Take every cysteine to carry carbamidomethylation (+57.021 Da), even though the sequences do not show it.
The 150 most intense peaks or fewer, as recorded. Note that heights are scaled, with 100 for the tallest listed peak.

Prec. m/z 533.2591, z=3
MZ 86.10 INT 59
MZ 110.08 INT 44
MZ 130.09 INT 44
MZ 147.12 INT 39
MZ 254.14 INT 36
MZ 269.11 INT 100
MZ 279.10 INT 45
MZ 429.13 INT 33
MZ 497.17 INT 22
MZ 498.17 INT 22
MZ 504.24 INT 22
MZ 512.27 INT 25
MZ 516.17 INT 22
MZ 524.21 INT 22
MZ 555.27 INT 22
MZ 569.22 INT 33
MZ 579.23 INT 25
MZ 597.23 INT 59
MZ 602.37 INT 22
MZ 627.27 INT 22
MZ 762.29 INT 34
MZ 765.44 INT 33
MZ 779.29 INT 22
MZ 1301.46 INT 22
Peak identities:
| m/z | ion |
|---|---|
| 269.11 | b2 |
| 597.23 | b5-18 |
| 762.29 | b6 |
| 765.44 | y6 |
| 516.17 | b4 |
| 497.17 | M(ox)AYD internal |
First choice: MHCSVM(ox)AYDVIKK, probable, 90%
Modifications: oxidation on M6; Formula: C68H112N18O20S3; Monoisotopic mass: 1596.7462 Da; Error: +5.8 ppm; Explained intensity: 32%; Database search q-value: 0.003; Precursor neutral mass: 1596.755 Da; Stretches of unproven order: M1-H2, C3-S4, V5-M6, Y8-K13

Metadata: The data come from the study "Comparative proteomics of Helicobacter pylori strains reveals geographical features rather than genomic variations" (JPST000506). Experimental condition: organism: Helicobacter pylori. Proteolysis was carried out with trypsin.